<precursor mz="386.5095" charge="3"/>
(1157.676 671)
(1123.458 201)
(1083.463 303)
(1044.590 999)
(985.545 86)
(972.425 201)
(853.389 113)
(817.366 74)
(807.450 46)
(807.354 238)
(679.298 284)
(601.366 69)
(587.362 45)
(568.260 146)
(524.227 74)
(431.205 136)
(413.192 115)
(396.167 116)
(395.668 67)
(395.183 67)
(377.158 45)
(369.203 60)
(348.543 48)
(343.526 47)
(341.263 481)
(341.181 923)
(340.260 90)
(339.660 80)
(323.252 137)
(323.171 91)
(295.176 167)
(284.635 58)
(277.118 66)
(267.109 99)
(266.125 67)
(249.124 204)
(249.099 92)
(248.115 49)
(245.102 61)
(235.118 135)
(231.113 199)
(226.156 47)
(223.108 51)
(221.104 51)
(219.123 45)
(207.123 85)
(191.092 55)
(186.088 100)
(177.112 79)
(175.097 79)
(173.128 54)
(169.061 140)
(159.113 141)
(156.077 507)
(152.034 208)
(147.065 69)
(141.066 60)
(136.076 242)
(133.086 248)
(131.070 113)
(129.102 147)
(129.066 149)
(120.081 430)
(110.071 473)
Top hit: GQFEQHFQH
Est. probability: 99%
Close rivals: none in contention
PTMs: none
Elemental formula: C52H68N16O15
Monoisotopic mass: 1156.5050 Da
Error: +1.4 ppm
Bonds covered: 4 of 8
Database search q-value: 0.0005
Observed mass: 1156.507 Da
Matched peaks: imm. H at 110.071, imm. F at 120.081, y1 at 156.077, b2-NH3 at 169.061, b2 at 186.088, y2-H2O at 266.125, y2-NH3 at 267.109, y4(2+) at 284.635, y3-H2O at 413.192, y3 at 431.205, y4 at 568.260, y5-NH3 at 679.298, y6-H2O at 807.354, y7 at 972.425, y8-NH3 at 1083.463

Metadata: Biological source: Homo sapiens. Experimental condition: material: primary tumor tissue (colon); clinical group: gastrointestinal stromal tumor; extract: HLA class I peptides (W6/32 immunoprecipitation). Undigested sample; no protease applied. Measurements were performed with Orbitrap Ascend as the instrument.